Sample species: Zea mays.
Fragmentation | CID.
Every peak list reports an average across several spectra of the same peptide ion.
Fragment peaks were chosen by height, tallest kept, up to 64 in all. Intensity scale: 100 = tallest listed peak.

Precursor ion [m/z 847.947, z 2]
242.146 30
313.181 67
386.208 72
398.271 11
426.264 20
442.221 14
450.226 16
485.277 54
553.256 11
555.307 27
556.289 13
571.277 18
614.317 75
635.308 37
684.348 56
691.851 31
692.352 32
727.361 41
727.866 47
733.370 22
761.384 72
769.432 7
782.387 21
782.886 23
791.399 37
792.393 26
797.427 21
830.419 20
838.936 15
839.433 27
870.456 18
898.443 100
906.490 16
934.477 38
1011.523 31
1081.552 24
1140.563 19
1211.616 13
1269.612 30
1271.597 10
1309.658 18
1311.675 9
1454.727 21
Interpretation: LQAIEELHFEVPNR
Conf.: 0.99
Bonds covered: 11 of 13
Identified fragments: 242.146 = b2; 313.181 = b3; 386.208 = y3; 398.271 = a4; 426.264 = b4; 442.221 = internal QAIE; 485.277 = y4; 555.307 = b5; 614.317 = y5; 635.308 = y10 2+; 684.348 = b6; 691.851 = y11 2+; 692.352 = y11 2+ 13C; 727.361 = y12 2+; 727.866 = y12 2+ 13C; 761.384 = y6; 769.432 = a7; 782.387 = y13-H2O 2+; 782.886 = y13-NH3 2+; 791.399 = y13 2+; 797.427 = b7; 838.936 = precursor-H2O 2+; 839.433 = precursor-NH3 2+; 898.443 = y7; 906.490 = a8; 934.477 = b8; 1011.523 = y8; 1081.552 = b9; 1140.563 = y9; 1269.612 = y10; 1309.658 = b11